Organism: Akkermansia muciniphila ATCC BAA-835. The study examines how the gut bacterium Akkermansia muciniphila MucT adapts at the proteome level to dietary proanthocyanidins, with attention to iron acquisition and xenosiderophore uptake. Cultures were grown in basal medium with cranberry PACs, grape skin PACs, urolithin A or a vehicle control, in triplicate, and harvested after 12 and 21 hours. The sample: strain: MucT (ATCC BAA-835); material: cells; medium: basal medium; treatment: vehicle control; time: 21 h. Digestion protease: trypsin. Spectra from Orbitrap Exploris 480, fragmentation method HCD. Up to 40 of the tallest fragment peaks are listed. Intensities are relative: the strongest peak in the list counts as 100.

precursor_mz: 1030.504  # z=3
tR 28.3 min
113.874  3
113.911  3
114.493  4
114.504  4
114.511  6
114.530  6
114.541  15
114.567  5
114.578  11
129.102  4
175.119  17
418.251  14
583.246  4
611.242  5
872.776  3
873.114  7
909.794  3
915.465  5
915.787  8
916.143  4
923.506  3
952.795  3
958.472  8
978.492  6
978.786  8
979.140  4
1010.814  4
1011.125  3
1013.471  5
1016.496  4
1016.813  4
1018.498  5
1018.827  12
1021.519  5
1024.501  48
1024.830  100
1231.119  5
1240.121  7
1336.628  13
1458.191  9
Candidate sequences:
  SEEQHGSEENGGIRINKFLASCGIDSRR | tentative
Measured neutral mass: 3088.490 Da
Explained peaks: 175.119 y1+ +R | 418.251 y3+ +SR | 1240.121 y23++ | 915.465 y25+++ +QH | 958.472 y26+++ +E | 611.242 b5+ | 1336.628 b25++ | 1458.191 b27++ +SR | 1231.119 y23-H2O++ | 583.246 a5+ | 1024.501 prec-H2O+++ | 1024.830 prec-NH3+++